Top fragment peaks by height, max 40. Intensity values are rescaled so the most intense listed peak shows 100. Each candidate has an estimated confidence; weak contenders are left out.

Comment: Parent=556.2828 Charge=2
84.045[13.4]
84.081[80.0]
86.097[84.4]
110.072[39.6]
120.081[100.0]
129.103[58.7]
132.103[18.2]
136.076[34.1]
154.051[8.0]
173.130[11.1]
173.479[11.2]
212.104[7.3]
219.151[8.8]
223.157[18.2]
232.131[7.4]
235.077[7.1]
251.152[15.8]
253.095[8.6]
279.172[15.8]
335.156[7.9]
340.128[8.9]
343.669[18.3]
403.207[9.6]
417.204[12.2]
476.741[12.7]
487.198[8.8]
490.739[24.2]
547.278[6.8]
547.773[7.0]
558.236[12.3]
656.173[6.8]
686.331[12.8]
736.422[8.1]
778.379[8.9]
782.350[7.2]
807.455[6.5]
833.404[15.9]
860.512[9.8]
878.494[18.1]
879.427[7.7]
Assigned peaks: 132.103: y1 | 279.172: y2 | 686.331: b6 | 343.669: b6^2+ | 833.404: b7 | 417.204: b7^2+ | 490.739: b8^2+ | 335.156: b6-NH3^2+ | 547.278: precursor-H2O^2+ | 547.773: precursor-NH3^2+ | 253.095: internal-HD | 340.128: internal-SHD | 487.198: internal-FSHD | 84.081: imm K-NH3 | 86.097: imm L/I | 110.072: imm H | 120.081: imm F
Suggested sequence: KAFSHDFFL (high)
Precursor mass error: +1.1 ppm
From protein: Zinc finger protein 527 (ZNF527, Q8NB42)
Location: 309-317
Protein's organism: Homo sapiens
Neutral mass: 1110.551 Da
Stretches of unproven order: K1-D6

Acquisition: The sample was sourced from Homo sapiens. HLA-I complexes from SK-N-MC/HLA-A*02:01 cells were immunoprecipitated (bb7.2 then w6/32) and acid-eluted. Peptides were fractionated on monolithic C18 RP-HPLC into pools, then analysed label-free on an Orbitrap Fusion. Sample details: run type: fraction series; strain: SK-N-MC expressing HLA-A*02:01; material: cells; health: Ewing sarcoma; treatment: interferon gamma; dose: 100 IU/mL; time: 24 h; extract: HLA class I peptides (bb7.2 immunoprecipitation); fraction: 9. Enzyme: none (no digestion step). Acquisition: HCD on Orbitrap Fusion.